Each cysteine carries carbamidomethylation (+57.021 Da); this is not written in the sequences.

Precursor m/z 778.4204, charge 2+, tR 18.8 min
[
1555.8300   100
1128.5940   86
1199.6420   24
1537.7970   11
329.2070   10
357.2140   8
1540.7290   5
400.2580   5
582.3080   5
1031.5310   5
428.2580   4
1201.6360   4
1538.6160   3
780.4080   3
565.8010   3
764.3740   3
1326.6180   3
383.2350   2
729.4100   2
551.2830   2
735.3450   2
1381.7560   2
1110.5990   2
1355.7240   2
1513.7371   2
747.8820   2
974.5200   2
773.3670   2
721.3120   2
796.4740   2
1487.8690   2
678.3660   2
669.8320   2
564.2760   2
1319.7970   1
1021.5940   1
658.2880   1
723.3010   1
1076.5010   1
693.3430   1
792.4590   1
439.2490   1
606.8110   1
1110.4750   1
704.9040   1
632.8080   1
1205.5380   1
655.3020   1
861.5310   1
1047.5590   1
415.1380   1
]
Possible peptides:
* VTGVAPGPIADTTGTAK, 90%
Modifications: none; Chemical formula: C67H114N18O24; Precursor error: +0.6 ppm; Backbone bonds with an ion: 7 of 16; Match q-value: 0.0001; Precursor neutral mass: 1554.826 Da
Identified fragments:
357.21	b4
400.26	a5
428.26	b5
551.28	internal PGPIAD
678.37	y15(2+)
693.34	y7
764.37	y8
792.46	b9
974.52	y10
1031.53	y11
1110.60	y12-18
1128.59	y12
1199.64	y13
1355.72	y15
1555.83	parent

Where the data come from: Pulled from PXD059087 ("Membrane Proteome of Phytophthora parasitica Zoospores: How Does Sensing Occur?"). The sample material stems from Phytophthora nicotianae. Experimental condition: material: zoospore flagella membrane fraction; time: zoospore stage; medium: V8 liquid medium, then 2% water agar for 7 days, zoospores released in water; extract: membrane-enriched (Mem-PER), SDS-PAGE gel band in-gel tryptic digest. Protein cleavage by trypsin. Instrument: timsTOF Pro.